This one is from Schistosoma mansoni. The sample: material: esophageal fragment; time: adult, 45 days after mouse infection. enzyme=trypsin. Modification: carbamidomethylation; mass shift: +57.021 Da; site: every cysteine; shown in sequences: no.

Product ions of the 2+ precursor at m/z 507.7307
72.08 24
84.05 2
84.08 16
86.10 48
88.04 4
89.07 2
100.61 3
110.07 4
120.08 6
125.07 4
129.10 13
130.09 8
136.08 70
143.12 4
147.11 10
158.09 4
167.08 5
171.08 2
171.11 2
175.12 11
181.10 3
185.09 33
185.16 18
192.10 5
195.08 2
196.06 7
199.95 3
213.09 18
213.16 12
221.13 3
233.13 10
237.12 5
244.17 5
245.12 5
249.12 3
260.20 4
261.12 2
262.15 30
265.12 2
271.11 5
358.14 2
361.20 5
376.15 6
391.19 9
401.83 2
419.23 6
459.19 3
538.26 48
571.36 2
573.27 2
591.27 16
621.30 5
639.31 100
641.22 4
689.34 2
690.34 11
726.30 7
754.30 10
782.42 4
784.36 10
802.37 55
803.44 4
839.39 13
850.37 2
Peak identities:
175.12  y1
262.15  y2
391.19  y3
538.26  y4
639.31  y5
802.37  y6
213.09  b2
376.15  b3
158.09  y1-NH3
245.12  y2-NH3
261.12  y4-NH3++
621.30  y5-H2O
784.36  y6-H2O
195.08  b2-H2O
358.14  b3-H2O
459.19  b4-H2O
88.04  a1
185.09  a2
221.13  TF-CO internal
237.12  YT-CO internal
249.12  TF internal
265.12  YT internal
84.05  imm E-H2O
120.08  imm F
136.08  imm Y
Best hit: DPYTFESR
Reliability: 0.99
Modified residues: none | Molecular formula: C45H63N11O16 | Precursor error: +1.4 ppm | Explained intensity: 59% | Backbone bonds with an ion: 6 of 7 | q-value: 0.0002 | Species: Schistosoma mansoni